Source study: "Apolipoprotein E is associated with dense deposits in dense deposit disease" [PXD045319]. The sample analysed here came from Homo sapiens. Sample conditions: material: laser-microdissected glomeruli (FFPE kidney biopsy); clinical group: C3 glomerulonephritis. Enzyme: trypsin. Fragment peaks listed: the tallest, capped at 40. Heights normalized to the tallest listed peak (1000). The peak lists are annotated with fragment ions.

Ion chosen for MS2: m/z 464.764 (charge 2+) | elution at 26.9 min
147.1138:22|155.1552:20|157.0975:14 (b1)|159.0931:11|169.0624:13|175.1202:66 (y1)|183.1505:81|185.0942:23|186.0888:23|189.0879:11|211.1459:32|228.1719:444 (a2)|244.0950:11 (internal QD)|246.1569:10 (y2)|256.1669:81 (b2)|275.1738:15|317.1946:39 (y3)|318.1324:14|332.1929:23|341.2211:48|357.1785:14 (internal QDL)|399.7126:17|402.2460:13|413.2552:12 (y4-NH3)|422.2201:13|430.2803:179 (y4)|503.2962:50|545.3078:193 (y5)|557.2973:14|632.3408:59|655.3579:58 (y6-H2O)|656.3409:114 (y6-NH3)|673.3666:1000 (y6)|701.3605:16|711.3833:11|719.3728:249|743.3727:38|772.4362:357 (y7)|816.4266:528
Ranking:
* [Carbamidomethyl]-VVQDLAAR 85%
Modifications: carbamidomethylation on the N-terminus
Molecular formula: C39H69N13O13
Calculated mass: 927.5138 Da
Bond coverage: 7 of 7
Protein's organism: Homo sapiens
Neutral mass: 927.513 Da
Order not fixed by the main ion series: none